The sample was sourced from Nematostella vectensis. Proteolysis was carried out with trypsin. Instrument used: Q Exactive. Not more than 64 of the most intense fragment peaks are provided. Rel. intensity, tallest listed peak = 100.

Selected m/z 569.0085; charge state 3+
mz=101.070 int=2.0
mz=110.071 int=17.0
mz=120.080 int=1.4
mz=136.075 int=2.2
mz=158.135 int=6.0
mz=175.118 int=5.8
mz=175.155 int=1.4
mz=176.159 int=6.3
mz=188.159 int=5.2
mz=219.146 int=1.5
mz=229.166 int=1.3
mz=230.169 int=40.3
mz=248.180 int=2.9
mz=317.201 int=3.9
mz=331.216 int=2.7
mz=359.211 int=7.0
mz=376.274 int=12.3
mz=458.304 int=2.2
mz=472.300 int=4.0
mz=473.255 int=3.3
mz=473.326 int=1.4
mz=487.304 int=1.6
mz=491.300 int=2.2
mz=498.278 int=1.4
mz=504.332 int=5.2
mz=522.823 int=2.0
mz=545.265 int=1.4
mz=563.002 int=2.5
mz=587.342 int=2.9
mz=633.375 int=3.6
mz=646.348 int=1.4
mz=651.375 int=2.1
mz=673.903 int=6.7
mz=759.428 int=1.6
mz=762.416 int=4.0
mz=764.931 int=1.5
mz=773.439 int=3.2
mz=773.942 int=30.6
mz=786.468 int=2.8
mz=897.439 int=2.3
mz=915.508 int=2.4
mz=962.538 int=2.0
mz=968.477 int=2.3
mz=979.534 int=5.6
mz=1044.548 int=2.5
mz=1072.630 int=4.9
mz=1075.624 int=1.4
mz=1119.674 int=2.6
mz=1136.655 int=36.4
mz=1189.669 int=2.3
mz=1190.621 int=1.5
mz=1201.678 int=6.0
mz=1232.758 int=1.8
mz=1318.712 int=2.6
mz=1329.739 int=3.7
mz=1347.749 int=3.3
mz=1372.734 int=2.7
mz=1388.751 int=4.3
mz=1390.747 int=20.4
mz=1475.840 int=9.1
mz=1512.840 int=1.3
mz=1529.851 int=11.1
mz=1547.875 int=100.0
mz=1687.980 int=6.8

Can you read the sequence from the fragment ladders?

The neutral mass calculated from the precursor m/z 569.0085 and charge 3+ is 1704.004 Da.

y ladder as read from the C-terminus, with water plus a proton (19.018) as the base:
y1 376.274: +357.256 = K(+229.16)
y2 504.332: +128.058 = Q
y3 633.375: +129.043 = E
y4 762.416: +129.041 = E
y5 1119.674: +357.258 = K(+229.16)
y6 1232.758: +113.084 = L/I
From the last y ion up to MH+: 472.25 = a gap (could be D + Q, or E + N, or G + W, after taking off the terminal +229.16, in either order)

b ions in order from the N-terminus, measured from a proton (1.007):
b1 359.211: +358.204 = E with the terminal +229.16
b2 473.255: +114.044 = N
b? 1072.630: +599.375 = a gap, left open
b? 1201.678: +129.048 = E
b? 1329.739: +128.061 = Q
Gap between the last b ion and the whole peptide (MH+, less water): 357.26 = K(+229.16)

The peptide that matches is [TMT6plex]-ENLK[TMT6plex]EEQK[TMT6plex], with a calculated mass of 1704.003 Da. The mass differences alone cannot distinguish L from I.

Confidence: very high
Peak annotations: 101.07 Imm-Q; 230.17 tag ion; 331.22 a1; 359.21 b1; 376.27 y1; 472.30 b4²⁺; 473.26 b2; 487.30 y2-NH3; 504.33 y2; 563.00 prec-H2O³⁺; 633.38 y3; 673.90 y7²⁺; 762.42 y4; 1072.63 b5; 1119.67 y5; 1201.68 b6; 1232.76 y6; 1329.74 b7